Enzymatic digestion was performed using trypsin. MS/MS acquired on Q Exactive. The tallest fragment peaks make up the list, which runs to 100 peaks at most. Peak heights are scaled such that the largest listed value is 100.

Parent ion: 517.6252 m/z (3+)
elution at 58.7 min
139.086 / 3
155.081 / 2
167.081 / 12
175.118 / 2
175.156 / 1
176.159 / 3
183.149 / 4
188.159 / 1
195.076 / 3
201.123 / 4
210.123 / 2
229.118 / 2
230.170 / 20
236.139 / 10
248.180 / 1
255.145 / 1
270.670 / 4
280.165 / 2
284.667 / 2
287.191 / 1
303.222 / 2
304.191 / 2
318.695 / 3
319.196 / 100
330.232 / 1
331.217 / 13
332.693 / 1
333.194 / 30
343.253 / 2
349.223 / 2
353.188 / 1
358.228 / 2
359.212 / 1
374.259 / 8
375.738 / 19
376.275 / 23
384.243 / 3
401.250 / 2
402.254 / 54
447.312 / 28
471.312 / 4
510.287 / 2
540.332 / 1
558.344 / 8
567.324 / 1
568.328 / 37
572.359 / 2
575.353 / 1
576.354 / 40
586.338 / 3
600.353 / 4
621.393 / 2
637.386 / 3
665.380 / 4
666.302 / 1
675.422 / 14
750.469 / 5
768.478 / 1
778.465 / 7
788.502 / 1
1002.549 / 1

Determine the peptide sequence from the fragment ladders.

Neutral mass 1549.854 Da (precursor m/z 517.6252, 3+).

y ions in order from the C-terminus, measured from water plus a proton (19.018):
y1 376.275: +357.257 = K(+229.16)
y2 447.312: +71.037 = A
y3 576.354: +129.042 = E
y4 675.422: +99.068 = V
y5 788.502: +113.080 = L/I
Interval from the last y ion to the full peptide (MH+): 762.36 = residues not identified by this step

b series, N-terminal residue first, counted from a proton (1.007):
b1 331.217: +330.210 = T with the terminal +229.16
b2 402.254: +71.037 = A
b 666.302: +264.048 = residues not identified by this step

Across the two ladders, b 666.302 to the complement of y 788.502: 97.06 = P

Partial sequence: (tmt)-TA(264.048 Da)PLVEAK(tmt). Leu and Ile weigh the same, so both are written L.

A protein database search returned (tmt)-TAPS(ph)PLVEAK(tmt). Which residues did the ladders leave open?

264.048 = PS(ph) (calculated 264.051)
The whole peptide comes to 1549.852 Da, against 1549.854 measured.

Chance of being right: 99%
Labelled peaks: internal-VE-CO (201.123), internal-VE (229.118), whole tag (230.170), y3-NH3++ (280.165), a1 (303.222), b1 (331.217), a2 (374.259), y1 (376.275), b2-H2O (384.243), b2 (402.254), y2 (447.312), a3 (471.312), internal-PLVEA (510.287), y3-H2O (558.344), b4-H3PO4 (568.328), y3 (576.354), b5-H3PO4 (665.380), b4 (666.302), y4 (675.422), b6-H3PO4 (778.465), y5 (788.502)